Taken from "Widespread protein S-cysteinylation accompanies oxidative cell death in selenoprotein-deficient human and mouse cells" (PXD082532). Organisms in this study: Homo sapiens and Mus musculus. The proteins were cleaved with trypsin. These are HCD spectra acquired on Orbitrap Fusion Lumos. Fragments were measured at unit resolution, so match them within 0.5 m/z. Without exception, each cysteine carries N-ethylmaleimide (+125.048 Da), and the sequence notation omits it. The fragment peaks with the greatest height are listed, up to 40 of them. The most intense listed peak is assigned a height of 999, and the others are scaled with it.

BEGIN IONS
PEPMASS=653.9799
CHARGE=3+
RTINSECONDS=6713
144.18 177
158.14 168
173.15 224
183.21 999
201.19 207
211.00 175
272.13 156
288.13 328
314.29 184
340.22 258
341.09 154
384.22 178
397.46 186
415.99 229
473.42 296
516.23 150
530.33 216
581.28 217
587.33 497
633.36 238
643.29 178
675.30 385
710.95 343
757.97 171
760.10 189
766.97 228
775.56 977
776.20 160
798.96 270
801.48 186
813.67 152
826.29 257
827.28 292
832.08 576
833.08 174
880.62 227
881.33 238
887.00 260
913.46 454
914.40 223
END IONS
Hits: {"LSPLEACAHSFFDELR": 0.99}
Modifications: only the fixed ones
Molecular formula: C88H130N22O27S
Calculated monoisotopic mass: 1958.9196 Da
Precursor mass error: -0.9 ppm
Intensity explained: 55%
Cleavages seen: 9 of 15
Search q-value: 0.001
Measured neutral mass: 1958.918 Da
Order not shown by the fragments: L1-S2, C7-H9, F12-E14, L15-R16
Fragment assignments:
158.14: y1-NH3
173.15: a2
183.21: b2-H2O
201.19: b2
288.13: y2
340.22: y5(2+)
587.33: y14(3+)
675.30: y10(2+)
710.95: y11(2+)
775.56: y12(2+)
826.29: y6
832.08: y13(2+)
880.62: y14(2+)
913.46: y7
914.40: y7+i